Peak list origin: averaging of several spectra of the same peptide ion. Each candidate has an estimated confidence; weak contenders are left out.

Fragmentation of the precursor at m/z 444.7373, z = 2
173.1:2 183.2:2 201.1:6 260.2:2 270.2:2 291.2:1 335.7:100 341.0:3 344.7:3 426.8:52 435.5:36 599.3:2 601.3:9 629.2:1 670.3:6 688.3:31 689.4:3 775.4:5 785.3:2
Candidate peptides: {"LSSPDELK": "99%"}
Modified residues: none
Chemical formula: C38H65N9O15
Calculated monoisotopic mass: 887.4600 Da
Intensity explained: 77%
Protein: Putative glycine cleavage system H protein, mitochondrial (gcv3, Q9HDV9)
Residues: 143-150
Organism: Schizosaccharomyces pombe
Peaks accounted for:
mz,ion
601.3,y5
688.3,y6 +S
344.7,y6++
775.4,y7 +S
201.1,b2 +LS
629.2,b6
670.3,y6-H2O
335.7,y6-H2O++
183.2,b2-H2O
270.2,b3-H2O
173.1,a2
435.5,p-H2O++
689.4,y6 isotope

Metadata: Sample from Schizosaccharomyces pombe. Which fragmentation method? CID. Fragment tolerance: 0.5 m/z.